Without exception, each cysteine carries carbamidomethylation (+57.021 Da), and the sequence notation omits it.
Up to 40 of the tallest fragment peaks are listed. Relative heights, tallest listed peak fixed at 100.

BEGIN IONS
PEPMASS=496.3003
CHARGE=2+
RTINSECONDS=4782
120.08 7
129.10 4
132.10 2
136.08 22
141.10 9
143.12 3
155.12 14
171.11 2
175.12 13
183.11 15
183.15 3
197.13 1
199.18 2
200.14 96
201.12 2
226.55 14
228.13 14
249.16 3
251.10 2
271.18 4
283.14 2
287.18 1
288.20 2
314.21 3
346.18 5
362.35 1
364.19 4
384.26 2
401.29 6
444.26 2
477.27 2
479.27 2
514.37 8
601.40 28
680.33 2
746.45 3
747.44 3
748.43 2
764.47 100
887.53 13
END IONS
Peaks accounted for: [(175.12, "y1"), (288.20, "y2"), (401.29, "y3"), (514.37, "y4"), (601.40, "y5"), (764.47, "y6"), (228.13, "b2"), (271.18, "y2-NH3"), (384.26, "y3-NH3"), (746.45, "y6-H2O"), (747.44, "y6-NH3"), (200.14, "a2"), (183.11, "int(SL-H2O)"), (201.12, "int(SL)"), (251.10, "int(YS)"), (314.21, "int(SLL)"), (346.18, "int(IYS-H2O)"), (364.19, "int(IYS)"), (477.27, "int(IYSL)"), (136.08, "imm. Y")]
Proposed sequence: NIYSLLIR (confident, 99%)
PTMs: none
Calculated monoisotopic mass: 990.5862 Da
Error: -0.2 ppm
Matched intensity: 79%
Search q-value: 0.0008
From protein: tRNA (guanine-N(7)-)-methyltransferase (trmB, A0ABX5QRE8)
Neutral mass: 990.586 Da
Order taken from the database: N1-I2

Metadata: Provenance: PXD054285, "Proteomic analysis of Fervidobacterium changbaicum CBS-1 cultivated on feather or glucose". The sample derives from Fervidobacterium changbaicum. Experimental condition: strain: CBS-1; genome: CP026721. Digest: trypsin. Instrument used: Orbitrap Exploris 480.